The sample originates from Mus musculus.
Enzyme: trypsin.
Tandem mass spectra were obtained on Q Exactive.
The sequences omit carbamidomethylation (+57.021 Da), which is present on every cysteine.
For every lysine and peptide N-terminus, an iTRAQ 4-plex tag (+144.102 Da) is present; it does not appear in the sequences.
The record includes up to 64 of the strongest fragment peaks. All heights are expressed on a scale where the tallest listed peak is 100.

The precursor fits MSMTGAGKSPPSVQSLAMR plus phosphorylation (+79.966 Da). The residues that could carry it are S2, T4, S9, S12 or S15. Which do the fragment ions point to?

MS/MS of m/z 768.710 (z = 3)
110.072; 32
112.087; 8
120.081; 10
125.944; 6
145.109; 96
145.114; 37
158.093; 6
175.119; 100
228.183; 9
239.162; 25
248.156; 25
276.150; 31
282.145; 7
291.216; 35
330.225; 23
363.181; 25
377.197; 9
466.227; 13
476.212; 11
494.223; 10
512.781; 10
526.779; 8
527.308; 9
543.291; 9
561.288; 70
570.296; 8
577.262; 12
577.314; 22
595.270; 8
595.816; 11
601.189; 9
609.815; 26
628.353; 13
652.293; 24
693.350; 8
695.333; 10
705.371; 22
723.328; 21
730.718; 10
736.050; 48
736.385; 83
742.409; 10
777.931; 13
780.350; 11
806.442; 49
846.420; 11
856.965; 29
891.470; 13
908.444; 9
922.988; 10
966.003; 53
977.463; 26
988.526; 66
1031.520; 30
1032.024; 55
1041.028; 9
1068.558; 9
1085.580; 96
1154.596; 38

Evidence: y8+ at 891.470, y9+ at 988.526 and y10+ at 1085.580. Fits S9. Does not fit S12. For b5+ at 652.293, b6+ at 723.328 and b7+ at 780.350, S9 gives a match and placement on T4 gives none. Putting the modification on S9 matches y5+ at 577.314, y9+ at 988.526 and y10+ at 1085.580; putting it on S15 does not. The site is S9, and the peptide is written MSMTGAGKS[Phospho]PPSVQSLAMR.

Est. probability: 0.99
What each peak is: {"175.119": "y1+", "377.197": "y3+", "577.314": "y5+", "705.371": "y6+", "891.470": "y8+", "988.526": "y9+", "1085.580": "y10+", "543.291": "y10++", "276.150": "b1+", "363.181": "b2+", "494.223": "b3+", "595.270": "b4+", "652.293": "b5+", "723.328": "b6+", "780.350": "b7+", "526.779": "b8++", "158.093": "y1-NH3+", "1068.558": "y10-NH3+", "1154.596": "y11-H3PO4+", "742.409": "y13-H3PO4++", "777.931": "y14-H3PO4++", "806.442": "y15-H3PO4++", "846.420": "y15-H2O++", "856.965": "y16-H3PO4++", "966.003": "y18-H3PO4++", "476.212": "b3-H2O+", "577.262": "b4-H2O+", "561.288": "b9-H3PO4++", "609.815": "b10-H3PO4++", "248.156": "a1+", "466.227": "a3+", "695.333": "a6+", "736.050": "prec-H3PO4+++", "282.145": "internal-PPS", "330.225": "internal-GK", "112.087": "immonium R-NH3", "145.109": "whole tag", "736.385": "prec-H3PO4+++ isotope"}